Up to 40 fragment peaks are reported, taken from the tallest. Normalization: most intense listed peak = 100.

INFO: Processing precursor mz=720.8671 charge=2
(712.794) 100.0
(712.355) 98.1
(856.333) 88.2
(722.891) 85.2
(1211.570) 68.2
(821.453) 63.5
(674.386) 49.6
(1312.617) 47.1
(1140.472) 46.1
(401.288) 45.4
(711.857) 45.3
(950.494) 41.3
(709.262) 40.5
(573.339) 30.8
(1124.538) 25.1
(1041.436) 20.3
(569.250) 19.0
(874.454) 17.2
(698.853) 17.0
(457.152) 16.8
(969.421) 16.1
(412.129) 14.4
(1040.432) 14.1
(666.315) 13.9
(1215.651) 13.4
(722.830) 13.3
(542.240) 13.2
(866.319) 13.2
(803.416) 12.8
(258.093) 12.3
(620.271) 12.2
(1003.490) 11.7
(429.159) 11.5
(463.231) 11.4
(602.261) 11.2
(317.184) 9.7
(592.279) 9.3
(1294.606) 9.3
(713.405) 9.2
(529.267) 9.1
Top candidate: KTSC(pam)EFTGDILR - almost certain, 99%
Modifications: propionamide on C4
Elemental formula: C61H101N17O21S
Calculated monoisotopic mass: 1439.7079 Da
Mass error: +8.2 ppm
Intensity explained: 48%
Protein: V-type proton ATPase subunit B, brain isoform (ATP6V1B2, P21281)
Species: Homo sapiens
Measured neutral mass: 1439.720 Da
Order not shown by the fragments: G8-D9, I10-R12
Annotated peaks: b3 = 317.184, y3 = 401.288, y5 = 573.339, a5 = 592.279, b5-H2O = 602.261, b5 = 620.271, y6 = 674.386, p-H2O++ = 711.857, p-NH3++ = 712.355, y7 = 821.453, y8 = 950.494, b9 = 1040.432, y9 = 1124.538, y10 = 1211.570, y11-H2O = 1294.606, y11 = 1312.617

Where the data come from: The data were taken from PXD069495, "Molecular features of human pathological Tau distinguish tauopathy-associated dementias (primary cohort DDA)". Source species: Homo sapiens. The sample: material: cerebral cortex; clinical group: chronic traumatic encephalopathy; extract: sarkosyl-insoluble fraction. Proteolysis: trypsin. Data acquired on timsTOF Pro.